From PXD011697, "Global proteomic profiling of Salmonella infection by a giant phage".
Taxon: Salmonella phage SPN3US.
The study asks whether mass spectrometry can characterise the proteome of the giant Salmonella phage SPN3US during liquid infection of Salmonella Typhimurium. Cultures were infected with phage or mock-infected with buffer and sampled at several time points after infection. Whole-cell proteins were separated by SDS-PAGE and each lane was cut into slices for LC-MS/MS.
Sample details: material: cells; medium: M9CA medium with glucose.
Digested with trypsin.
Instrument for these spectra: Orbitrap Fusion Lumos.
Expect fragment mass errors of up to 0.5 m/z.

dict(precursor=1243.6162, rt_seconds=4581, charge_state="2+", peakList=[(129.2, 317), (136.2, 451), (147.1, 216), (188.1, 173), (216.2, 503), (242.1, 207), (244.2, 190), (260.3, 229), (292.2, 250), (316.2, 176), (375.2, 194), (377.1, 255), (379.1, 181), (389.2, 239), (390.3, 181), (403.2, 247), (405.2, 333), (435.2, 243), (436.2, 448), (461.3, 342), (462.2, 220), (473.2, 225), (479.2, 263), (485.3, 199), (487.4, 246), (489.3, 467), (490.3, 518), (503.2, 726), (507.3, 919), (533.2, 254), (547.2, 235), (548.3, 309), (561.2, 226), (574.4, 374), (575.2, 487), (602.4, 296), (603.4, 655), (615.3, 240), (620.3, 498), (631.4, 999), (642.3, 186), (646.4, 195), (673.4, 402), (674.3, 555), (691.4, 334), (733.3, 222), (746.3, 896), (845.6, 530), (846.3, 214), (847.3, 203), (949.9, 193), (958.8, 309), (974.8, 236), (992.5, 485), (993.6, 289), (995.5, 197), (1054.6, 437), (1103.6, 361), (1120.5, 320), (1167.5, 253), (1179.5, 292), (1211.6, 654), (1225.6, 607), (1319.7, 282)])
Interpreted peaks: 129.2 y(1)-H2O+, 136.2 imm. Y, 147.1 y(1)+, 188.1 a(2)+, 216.2 b(2)+, 242.1 y(2)-H2O+, 260.3 y(2)+, 379.1 b(3)+, 389.2 y(3)+, 436.2 b(4)+, 479.2 a(5)+, 485.3 y(4)-H2O+, 489.3 b(5)-H2O+, 490.3 b(5)-NH3+, 503.2 y(4)+, 507.3 b(5)+, 602.4 b(6)-H2O+, 603.4 b(6)-NH3+, 620.3 b(6)+, 631.4 y(5)+, 673.4 b(7)-H2O+, 674.3 b(7)-NH3+, 691.4 b(7)+, 746.3 y(6)+, 845.6 y(7)+, 992.5 y(8)+, 993.6 y(8)+ iso1, 1054.6 b(10)+, 1120.5 y(9)+, 1167.5 b(11)+, 1319.7 y(11)+
Proposed sequence: NTYGALASM[+15.9949]ELAQQFVDKNELK
Posterior probability: 99%
Next best: none close
PTMs: oxidation on M9
Chemical formula: C108H172N28O37S
Error: +0.8 ppm
Explained intensity: 59%
Backbone bonds with an ion: 17 of 21
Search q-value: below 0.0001
Order not fixed by the main ion series: N1-T2, S8-E10, A12-Q13